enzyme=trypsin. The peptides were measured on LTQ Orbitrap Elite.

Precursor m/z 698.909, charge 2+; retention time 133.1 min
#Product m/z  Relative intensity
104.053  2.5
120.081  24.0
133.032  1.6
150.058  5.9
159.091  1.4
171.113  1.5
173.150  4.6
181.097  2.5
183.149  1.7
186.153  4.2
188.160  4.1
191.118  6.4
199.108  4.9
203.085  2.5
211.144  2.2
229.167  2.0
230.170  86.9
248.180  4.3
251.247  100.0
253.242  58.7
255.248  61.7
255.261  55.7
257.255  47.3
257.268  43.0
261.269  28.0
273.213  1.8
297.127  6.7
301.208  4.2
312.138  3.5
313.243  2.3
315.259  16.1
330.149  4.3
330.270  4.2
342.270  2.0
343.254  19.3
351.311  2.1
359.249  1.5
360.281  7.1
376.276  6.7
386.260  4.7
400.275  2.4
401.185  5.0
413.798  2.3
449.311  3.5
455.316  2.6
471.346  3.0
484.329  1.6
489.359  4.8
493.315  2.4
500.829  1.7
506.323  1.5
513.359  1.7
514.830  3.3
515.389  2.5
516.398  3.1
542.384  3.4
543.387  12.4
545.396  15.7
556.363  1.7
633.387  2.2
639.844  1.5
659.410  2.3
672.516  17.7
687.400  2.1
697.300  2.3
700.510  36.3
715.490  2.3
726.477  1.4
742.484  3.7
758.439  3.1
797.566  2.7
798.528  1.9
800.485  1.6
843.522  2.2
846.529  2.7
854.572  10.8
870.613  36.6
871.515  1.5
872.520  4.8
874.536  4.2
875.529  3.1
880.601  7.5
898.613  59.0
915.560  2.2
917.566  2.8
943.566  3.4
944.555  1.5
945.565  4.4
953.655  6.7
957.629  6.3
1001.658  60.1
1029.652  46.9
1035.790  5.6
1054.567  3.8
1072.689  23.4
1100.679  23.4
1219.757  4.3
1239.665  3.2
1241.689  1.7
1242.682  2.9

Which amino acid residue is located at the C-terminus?
M, that is, methionine.

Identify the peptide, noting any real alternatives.
(tmt)-LK(tmt)PTMAFM
Confidence in the match: 0.99

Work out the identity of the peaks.
150.06,y1
297.13,y2
697.30,y6
1054.57,y7
343.25,b1
700.51,b2
797.57,b3
898.61,b4
1029.65,b5
1100.68,b6
880.60,b4-H2O
506.32,b5-H2O^2
315.26,a1
672.52,a2
870.61,a4
1001.66,a5
1072.69,a6
312.14,internal-PTM-H2O
330.15,internal-PTM
401.19,internal-PTMA
556.36,internal-K(tmt)PT
104.05,Imm-M
120.08,Imm-F
230.17,intact tag

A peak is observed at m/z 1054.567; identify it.
The peak at m/z 1054.567 belongs to y7, i.e. the last 7 residues (KPTMAFM), charge 1+.

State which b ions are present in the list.
b1, b2, b3, b4, b5 and b6.